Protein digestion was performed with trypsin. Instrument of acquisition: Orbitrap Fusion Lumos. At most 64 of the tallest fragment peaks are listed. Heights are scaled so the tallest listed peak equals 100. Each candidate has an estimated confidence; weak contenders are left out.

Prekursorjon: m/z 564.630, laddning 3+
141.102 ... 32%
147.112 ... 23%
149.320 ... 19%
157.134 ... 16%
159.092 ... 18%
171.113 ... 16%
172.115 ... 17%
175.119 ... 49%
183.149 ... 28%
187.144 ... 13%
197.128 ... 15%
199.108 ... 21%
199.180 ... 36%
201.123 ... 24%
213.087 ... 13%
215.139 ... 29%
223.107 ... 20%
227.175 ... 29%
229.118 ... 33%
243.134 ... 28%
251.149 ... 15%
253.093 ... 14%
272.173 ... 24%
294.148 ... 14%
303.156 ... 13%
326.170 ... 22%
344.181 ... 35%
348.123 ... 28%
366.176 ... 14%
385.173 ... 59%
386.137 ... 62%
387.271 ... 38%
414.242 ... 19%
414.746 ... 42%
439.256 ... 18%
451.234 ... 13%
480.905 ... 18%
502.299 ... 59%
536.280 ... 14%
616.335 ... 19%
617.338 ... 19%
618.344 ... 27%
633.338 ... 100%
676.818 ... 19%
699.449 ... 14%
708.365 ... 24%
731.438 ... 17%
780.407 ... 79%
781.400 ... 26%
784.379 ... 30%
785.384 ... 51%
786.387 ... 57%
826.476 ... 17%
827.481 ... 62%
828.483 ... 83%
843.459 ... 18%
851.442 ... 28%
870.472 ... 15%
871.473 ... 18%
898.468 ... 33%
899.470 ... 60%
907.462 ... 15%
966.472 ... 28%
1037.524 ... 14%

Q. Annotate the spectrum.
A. 175.119: y1, 215.139: a2, 243.134: b2, 326.170: b3-H2O, 344.181: b3, 385.173: PTAD internal, 387.271: y3, 439.256: b4-H2O, 502.299: y4, 633.338: y5, 780.407: y6, 851.442: y7, 966.472: y8

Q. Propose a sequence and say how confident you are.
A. IETIPTADAFMDLVR (99%)

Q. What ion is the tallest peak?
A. That's y5 at m/z 633.338, in other words the last 5 residues (MDLVR), charge 1+.

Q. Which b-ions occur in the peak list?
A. b2 and b3.

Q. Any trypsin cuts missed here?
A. Missed sites: 0.

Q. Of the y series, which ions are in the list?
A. y1, y3, y4, y5, y6, y7 and y8.